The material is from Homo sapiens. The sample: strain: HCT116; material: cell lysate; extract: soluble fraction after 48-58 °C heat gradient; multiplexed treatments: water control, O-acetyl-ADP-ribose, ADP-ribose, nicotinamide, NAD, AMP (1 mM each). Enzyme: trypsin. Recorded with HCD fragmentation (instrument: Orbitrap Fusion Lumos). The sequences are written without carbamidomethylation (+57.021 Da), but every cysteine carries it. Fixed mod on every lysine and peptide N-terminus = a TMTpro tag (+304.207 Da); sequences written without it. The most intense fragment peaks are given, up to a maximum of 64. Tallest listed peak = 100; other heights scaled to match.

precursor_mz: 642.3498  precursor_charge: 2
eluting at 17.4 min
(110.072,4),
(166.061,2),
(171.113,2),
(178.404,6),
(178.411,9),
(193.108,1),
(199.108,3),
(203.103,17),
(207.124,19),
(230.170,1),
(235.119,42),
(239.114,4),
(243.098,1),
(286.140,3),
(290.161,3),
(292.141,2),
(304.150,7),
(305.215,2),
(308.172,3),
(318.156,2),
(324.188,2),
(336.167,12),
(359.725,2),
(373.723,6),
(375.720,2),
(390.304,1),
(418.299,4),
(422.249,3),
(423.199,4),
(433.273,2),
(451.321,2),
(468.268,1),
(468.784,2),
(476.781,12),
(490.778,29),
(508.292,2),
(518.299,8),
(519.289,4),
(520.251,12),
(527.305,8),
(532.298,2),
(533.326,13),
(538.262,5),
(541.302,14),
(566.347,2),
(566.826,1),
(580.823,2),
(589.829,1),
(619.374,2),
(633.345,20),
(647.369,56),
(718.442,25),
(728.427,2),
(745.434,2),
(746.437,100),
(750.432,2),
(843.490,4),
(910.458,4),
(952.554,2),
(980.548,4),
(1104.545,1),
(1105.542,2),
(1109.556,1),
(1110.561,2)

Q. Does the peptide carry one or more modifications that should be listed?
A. None to report.

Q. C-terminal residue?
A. S = serine.

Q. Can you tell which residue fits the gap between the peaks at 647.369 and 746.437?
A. The spacing of 99.068 matches valine (V), whose residue mass is 99.068.

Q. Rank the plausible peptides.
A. LDNVPHTPS (firm)

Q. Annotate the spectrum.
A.
110.07 H immonium
171.11 internal TP-CO
199.11 internal TP
203.10 y2
207.12 internal PH-CO
235.12 internal PH
239.11 internal HT
286.14 y3-H2O
304.15 y3
305.22 tag ion
318.16 internal PHT-H2O
336.17 internal PHT
390.30 a1
418.30 b1
423.20 y4-H2O
490.78 b6 2+
520.25 y5-H2O
532.30 b7-H2O 2+
533.33 b2
538.26 y5
541.30 b7 2+
580.82 b8-H2O 2+
589.83 b8 2+
619.37 a3
633.35 prec-H2O 2+
647.37 b3
718.44 a4
728.43 b4-H2O
746.44 b4
843.49 b5
952.55 a6
980.55 b6

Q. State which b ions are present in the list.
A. b1, b2, b3, b4, b5, b6, b7 and b8.

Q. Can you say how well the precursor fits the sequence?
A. A theoretical m/z of 642.3494 puts the error at +0.7 ppm.

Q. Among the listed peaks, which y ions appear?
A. y2, y3 and y5.